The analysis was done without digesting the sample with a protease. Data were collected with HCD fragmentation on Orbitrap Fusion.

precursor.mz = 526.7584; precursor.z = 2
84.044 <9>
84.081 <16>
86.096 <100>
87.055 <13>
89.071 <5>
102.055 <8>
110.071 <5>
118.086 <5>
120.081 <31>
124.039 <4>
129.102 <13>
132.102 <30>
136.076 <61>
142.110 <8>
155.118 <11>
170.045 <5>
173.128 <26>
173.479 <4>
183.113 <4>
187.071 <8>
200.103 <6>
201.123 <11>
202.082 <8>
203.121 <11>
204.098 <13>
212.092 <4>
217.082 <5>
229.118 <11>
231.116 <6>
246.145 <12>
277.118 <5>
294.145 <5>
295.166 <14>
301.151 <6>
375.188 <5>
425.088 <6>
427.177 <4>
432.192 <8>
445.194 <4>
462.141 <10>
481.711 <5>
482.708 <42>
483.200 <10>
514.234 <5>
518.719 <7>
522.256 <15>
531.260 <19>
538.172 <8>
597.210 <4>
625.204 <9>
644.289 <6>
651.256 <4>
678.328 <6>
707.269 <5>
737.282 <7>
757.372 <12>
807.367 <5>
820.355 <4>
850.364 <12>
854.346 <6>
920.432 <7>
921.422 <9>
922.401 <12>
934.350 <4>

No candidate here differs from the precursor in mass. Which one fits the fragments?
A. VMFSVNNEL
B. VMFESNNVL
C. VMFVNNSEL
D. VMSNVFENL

D = VMSNVFENL. Ion matches (b and y): 5 for A, 3 for B, 3 for C and 10 for D.

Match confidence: 0.99
Peaks accounted for: immonium L/I at 86.096, immonium F at 120.081, y1 at 132.102, b5 at 531.260, y4 at 522.256, immonium N at 87.055, y2 at 246.145, a2 at 203.121, y2-17 at 229.118, immonium E-18 at 84.044, b8 at 921.422, immonium E at 102.055, b4 at 432.192, int SNV at 301.151, b6 at 678.328, b2 at 231.116, b7 at 807.367, b5-17 at 514.234, y3 at 375.188